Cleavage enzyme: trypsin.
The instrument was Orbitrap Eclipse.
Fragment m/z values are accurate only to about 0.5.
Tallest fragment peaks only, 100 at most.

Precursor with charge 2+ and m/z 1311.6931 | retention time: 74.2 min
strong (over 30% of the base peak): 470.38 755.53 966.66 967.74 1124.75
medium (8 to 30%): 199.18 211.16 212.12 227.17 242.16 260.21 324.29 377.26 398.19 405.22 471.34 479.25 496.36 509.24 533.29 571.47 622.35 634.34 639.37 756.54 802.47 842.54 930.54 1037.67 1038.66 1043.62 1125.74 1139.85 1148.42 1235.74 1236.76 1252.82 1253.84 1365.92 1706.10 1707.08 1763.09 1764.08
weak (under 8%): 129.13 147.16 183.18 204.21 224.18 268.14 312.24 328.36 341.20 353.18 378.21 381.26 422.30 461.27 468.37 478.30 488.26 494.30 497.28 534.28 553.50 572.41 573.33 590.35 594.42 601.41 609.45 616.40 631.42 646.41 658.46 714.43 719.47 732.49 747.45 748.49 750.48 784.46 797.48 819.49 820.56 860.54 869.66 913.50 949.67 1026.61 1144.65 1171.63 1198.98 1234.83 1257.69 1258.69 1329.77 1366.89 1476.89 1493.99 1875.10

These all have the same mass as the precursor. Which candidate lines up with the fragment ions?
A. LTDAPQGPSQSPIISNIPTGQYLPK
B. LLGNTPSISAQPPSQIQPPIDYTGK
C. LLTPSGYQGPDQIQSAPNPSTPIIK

Candidate C, LLTPSGYQGPDQIQSAPNPSTPIIK. The counts of b and y ions that match are 1 for A, 7 for B and 23 for C.

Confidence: 99%
Ions assigned:
y1 +K 147.16
y2 +I 260.21
y4 +PI 470.38
y5 +T 571.47
y6 +S 658.46
y7 +P 755.53
y8 +N 869.66
y9 +P 966.66
y10 +A 1037.67
y11 +S 1124.75
y12 +Q 1252.82
y13 +I 1365.92
y14 +Q 1493.99
y14^2+ 747.45
y16 +PD 1706.10
y17 +G 1763.09
y22^2+ 1148.42
b2 +LL 227.17
b3 +T 328.36
b7 732.49
b8 +Q 860.54
b12 1257.69
y1-18 129.13
y5-18 553.50
y9-17 949.67
y12-18 1234.83
y12-17 1235.74
y14-17 1476.89
b5-18 494.30
b7-18 714.43
b8-18 842.54
a2 199.18
y4 isotope 471.34
y5 isotope 572.41
y7 isotope 756.54
y9 isotope 967.74
y10 isotope 1038.66
y11 isotope 1125.74
y12-17 isotope 1236.76
y12 isotope 1253.84
y13 isotope 1366.89
y16 isotope 1707.08
y17 isotope 1764.08